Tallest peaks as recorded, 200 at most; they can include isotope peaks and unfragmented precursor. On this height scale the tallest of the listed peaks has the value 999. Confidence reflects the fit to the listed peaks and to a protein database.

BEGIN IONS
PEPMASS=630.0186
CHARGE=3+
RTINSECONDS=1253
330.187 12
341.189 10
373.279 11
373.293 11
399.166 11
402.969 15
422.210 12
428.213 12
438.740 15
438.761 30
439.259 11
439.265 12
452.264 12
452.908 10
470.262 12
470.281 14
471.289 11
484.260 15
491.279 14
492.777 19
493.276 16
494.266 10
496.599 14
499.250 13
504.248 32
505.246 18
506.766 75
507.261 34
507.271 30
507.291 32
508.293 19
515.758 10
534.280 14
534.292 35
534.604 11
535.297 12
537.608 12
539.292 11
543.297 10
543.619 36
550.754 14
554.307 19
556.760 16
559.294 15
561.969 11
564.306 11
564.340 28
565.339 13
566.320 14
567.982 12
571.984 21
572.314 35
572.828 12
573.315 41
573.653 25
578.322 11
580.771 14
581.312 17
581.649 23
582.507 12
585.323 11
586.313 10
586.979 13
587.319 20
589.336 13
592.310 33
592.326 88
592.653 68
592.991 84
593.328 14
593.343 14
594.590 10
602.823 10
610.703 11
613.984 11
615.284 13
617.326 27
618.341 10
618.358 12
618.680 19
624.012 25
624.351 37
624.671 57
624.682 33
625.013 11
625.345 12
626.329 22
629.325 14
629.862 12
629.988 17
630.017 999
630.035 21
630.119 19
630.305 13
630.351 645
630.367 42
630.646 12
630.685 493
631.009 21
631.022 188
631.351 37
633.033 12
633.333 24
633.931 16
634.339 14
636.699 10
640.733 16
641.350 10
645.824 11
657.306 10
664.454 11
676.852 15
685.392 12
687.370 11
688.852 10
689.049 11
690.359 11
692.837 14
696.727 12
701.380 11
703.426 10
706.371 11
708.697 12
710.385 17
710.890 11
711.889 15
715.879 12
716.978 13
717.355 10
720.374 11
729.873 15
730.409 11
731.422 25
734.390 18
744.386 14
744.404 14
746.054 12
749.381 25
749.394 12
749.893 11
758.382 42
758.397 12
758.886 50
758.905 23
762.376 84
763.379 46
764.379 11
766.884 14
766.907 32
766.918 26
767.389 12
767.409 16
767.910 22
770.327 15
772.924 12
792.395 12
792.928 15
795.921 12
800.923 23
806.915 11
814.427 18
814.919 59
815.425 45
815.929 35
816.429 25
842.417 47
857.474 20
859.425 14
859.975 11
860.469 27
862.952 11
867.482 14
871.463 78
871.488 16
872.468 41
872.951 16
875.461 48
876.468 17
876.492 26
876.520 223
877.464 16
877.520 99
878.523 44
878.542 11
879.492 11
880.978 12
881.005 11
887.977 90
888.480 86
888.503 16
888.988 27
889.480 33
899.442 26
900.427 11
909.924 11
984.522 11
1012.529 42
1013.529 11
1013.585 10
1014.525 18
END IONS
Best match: LGGKNYELHPDKYILK
Reliability: very strong, 99%
Mods: none; Precursor error: +4.5 ppm; Matched intensity: 43%; Bonds covered: 12 of 15; Observed mass: 1887.034 Da; Order not fixed by the main ion series: N5-Y6, P10-K12
Ion assignments:
* 373.279 = y3
* 438.761 = y7++
* 439.259 = y7++ isotope
* 439.265 = y7++ isotope
* 452.264 = b5-H2O
* 504.248 = int(PDKY)
* 506.766 = b9++
* 507.271 = b9++ isotope
* 507.291 = y8++
* 554.307 = y13+++
* 573.315 = y14+++
* 573.653 = y14+++ isotope
* 617.326 = int(PDKYI)
* 624.012 = parent-H2O+++
* 624.351 = parent-H2O+++ isotope
* 624.682 = parent-H2O+++ 2nd isotope
* 625.013 = parent-H2O+++ 3rd isotope
* 630.017 = parent+++
* 633.333 = b6
* 634.339 = b6 isotope
* 676.852 = b12++
* 701.380 = y11-NH3++
* 730.409 = int(PDKYIL)
* 749.381 = b13-H2O++
* 758.382 = b13++
* 758.397 = y12-NH3++
* 758.886 = b13++ isotope
* 762.376 = b7
* 763.379 = b7 isotope
* 764.379 = b7 2nd isotope
* 766.907 = y12++
* 767.409 = y12++ isotope
* 767.910 = y12++ 2nd isotope
* 814.919 = b14++
* 815.425 = b14++ isotope
* 815.929 = b14++ 2nd isotope
* 816.429 = b14++ 3rd isotope
* 862.952 = b15-NH3++
* 871.463 = b15++
* 875.461 = b8
* 876.468 = b8 isotope
* 876.520 = y7
* 877.464 = b8 2nd isotope
* 877.520 = y7 isotope
* 878.523 = y7 2nd isotope
* 887.977 = y15++
* 888.480 = y15++ isotope
* 888.988 = y15++ 2nd isotope
* 984.522 = a9
* 1012.529 = b9
* 1013.529 = b9 isotope
* 1013.585 = y8

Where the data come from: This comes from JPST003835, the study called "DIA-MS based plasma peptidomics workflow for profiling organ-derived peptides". The material is from Mus musculus. Sample details: material: liver; extract: endogenous peptide extract. The spectra come from peptides that were not subjected to protease digestion. The experiment used timsTOF HT as its mass spectrometer.